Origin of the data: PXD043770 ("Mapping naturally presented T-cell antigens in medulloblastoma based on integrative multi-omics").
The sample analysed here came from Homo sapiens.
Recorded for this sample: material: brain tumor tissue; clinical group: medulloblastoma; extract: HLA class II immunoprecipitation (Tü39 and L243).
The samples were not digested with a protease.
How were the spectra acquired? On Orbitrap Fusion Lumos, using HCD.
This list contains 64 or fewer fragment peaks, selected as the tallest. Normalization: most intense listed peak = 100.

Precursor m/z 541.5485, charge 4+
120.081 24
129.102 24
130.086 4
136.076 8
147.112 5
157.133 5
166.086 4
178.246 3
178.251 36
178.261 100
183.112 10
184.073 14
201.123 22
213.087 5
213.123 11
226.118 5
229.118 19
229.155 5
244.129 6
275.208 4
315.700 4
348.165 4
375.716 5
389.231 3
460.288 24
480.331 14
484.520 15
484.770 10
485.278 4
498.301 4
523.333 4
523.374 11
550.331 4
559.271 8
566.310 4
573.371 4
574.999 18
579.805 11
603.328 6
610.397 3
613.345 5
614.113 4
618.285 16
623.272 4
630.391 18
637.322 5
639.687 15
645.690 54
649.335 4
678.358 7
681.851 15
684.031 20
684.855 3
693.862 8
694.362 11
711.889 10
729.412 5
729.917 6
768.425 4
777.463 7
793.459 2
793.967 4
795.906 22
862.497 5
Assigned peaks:
* 147.112 = y1 +K
* 275.208 = y2 +K
* 460.288 = y4 +AN
* 573.371 = y5 +I
* 630.391 = y6 +G
* 315.700 = y6++
* 777.463 = y7 +F
* 389.231 = y7++
* 729.412 = y12++
* 793.459 = y13++ +K
* 574.999 = y14+++ +H
* 613.345 = y15+++ +D
* 645.690 = y16+++ +P
* 484.520 = y16++++
* 684.031 = y17+++ +D
* 229.118 = b2 +LD
* 637.322 = b10++
* 693.862 = b11++ +L
* 795.906 = b13++ +FG
* 129.102 = y1-H2O
* 130.086 = y1-NH3
* 684.855 = b11-H2O++
* 201.123 = a2
* 120.081 = Imm-F
* 136.076 = Imm-Y
* 484.770 = y16++++ 13C
* 694.362 = b11++ 13C
* 729.917 = y12++ 13C
* 793.967 = y13++ 13C
Candidate: LDPDHKYRFTLFGIANKK, probability 99%
Modified residues: none | Chemical formula: C101H155N27O26 | Mass error: +0.6 ppm | Bond coverage: 13 of 17 | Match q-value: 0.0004 | Taxon: Homo sapiens | Measured neutral mass: 2162.165 Da